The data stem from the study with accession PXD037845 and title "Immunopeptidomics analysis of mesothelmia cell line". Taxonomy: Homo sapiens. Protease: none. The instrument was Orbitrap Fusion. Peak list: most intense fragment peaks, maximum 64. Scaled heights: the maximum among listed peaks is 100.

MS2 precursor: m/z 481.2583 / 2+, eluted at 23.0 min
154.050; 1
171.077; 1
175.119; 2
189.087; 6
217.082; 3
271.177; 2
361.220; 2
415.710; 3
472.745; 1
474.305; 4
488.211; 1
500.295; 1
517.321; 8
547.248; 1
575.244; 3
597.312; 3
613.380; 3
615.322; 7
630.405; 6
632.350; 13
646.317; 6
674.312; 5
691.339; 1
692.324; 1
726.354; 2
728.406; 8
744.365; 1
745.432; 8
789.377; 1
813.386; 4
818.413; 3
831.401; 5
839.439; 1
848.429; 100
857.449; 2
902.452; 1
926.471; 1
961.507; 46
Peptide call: SEDRSVRI (confidence 0.99)
Modified residues: none | Theoretical neutral mass: 960.4989 Da | Explained intensity: 41% | Cleavages seen: 6 of 7 | From protein: tRNA (34-2'-O)-methyltransferase regulator WDR6 (WDR6, Q9NNW5)
Assigned peaks:
189.087	a2+
217.082	b2+
271.177	y2-NH3+
415.710	b7++
472.745	p-NH3++
474.305	y4+
488.211	b4+
547.248	a5+
575.244	b5+
613.380	y5-NH3+
630.405	y5+
646.317	a6+
674.312	b6+
728.406	y6-NH3+
745.432	y6+
813.386	b7-NH3+
857.449	y7-NH3+
961.507	p+